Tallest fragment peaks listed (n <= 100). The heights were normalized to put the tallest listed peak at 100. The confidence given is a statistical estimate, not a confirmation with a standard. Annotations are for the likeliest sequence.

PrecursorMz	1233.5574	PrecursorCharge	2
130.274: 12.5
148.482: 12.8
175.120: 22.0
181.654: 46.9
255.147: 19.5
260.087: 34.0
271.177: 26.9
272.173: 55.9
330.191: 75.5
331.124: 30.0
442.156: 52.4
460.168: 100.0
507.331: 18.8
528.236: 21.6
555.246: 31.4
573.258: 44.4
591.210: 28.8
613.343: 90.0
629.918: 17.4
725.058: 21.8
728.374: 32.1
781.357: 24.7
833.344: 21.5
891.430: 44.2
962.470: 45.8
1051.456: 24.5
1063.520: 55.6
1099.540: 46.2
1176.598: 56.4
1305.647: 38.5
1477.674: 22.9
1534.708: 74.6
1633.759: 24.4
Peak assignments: 175.120 y1 +R, 272.173 y2 +P, 613.343 y5 +NLN, 728.374 y6 +D, 891.430 y7 +Y, 962.470 y8 +A, 1063.520 y9 +T, 1176.598 y10 +L, 1305.647 y11 +E, 1477.674 y13 +GD, 1534.708 y14 +G, 1633.759 y15 +V, 260.087 b3 +SGD, 331.124 b4 +A, 460.168 b5 +E, 573.258 b6 +I, 833.344 b8 +ME, 255.147 y2-NH3, 442.156 b5-H2O, 555.246 b6-H2O
Rank 1: SGDAEIMEVGGDELTAYDNLNPR
Assignment confidence: very strong
Modifications: none | Mass error: -0.6 ppm | Matched intensity: 70% | Cleavages seen: 16 of 22 | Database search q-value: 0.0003 | Protein match: Threonine--tRNA ligase (thrS, P9WFT5) | Observed mass: 2465.100 Da | Order not shown by the fragments: S1-D3, M7-E8, G11-D12, N19-N21

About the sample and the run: Species sampled: Mycobacterium tuberculosis H37Rv. The digestion used trypsin. Acquisition instrument: Orbitrap Eclipse.